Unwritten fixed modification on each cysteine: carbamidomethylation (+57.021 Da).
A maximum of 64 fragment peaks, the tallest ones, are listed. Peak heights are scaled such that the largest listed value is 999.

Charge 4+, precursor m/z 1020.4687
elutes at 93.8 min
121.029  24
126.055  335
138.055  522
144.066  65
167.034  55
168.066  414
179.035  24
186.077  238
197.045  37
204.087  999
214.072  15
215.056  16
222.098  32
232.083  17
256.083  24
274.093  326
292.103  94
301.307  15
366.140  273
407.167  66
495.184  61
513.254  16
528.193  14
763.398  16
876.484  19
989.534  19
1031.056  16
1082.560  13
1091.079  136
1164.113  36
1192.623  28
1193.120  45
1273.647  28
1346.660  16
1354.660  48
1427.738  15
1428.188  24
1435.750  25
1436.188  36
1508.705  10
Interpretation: not identified
Precursor neutral mass: 4077.846 Da

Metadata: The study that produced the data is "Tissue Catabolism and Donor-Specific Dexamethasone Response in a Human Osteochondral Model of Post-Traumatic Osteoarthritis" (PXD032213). The specimen is from Homo sapiens. The digestion used trypsin. Fragmentation by HCD; spectra measured on Q Exactive HF-X.